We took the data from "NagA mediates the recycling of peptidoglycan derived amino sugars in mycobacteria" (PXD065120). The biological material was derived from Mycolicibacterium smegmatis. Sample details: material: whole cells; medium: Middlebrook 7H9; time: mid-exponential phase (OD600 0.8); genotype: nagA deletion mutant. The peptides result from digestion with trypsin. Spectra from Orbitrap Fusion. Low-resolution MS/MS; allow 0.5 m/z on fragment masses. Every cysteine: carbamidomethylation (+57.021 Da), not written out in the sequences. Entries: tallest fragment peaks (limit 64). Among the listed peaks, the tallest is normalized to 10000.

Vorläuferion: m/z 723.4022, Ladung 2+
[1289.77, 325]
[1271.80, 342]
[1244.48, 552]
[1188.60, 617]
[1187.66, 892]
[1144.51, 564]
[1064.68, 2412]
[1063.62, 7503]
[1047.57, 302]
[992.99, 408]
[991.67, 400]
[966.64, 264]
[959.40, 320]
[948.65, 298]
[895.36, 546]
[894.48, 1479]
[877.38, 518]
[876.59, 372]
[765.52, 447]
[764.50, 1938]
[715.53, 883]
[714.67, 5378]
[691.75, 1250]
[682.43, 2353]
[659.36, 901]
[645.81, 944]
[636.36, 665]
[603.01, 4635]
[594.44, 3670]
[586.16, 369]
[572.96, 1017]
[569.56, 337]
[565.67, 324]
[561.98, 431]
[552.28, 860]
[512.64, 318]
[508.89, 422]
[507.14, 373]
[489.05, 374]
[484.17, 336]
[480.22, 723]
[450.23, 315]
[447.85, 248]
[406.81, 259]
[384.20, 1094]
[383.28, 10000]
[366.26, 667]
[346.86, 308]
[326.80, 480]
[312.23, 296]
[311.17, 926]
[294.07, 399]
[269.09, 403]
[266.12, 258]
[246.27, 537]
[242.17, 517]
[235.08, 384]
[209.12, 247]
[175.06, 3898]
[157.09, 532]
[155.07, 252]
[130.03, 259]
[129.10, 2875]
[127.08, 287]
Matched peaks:
y3	383.28
b10	1063.62
precursor-H2O++	714.67
y11++	603.01
y1	175.06
b10 isotope	1064.68
y6	682.43
b7	764.50
y8	894.48
y3 isotope	384.20
a3	311.17
y11-NH3	1187.66
y5-NH3 or b5	552.28
y4-H2O	480.22
y3-NH3	366.26
y11-NH3 isotope	1188.60
y8 isotope	895.36
y2	246.27
y1-H2O	157.09
b2	242.17
b7 isotope	765.52
b12	1271.80
b9	948.65
y8++	447.85
Candidates, best first: {"LKPGRPDLADHAR": 0.98}
Molecular formula: C62H104N22O18
Calculated monoisotopic mass: 1444.7899 Da
Mass error: -0.0 ppm
Bonds covered: 7 of 12
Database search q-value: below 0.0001
From protein: Metallo-beta-lactamase superfamily protein (MSMEG_6071, A0R555)
Protein's organism: Mycolicibacterium smegmatis
Neutral mass: 1444.790 Da
Order taken from the database: L1-K2, P3-R5, P6-D7, L8-A9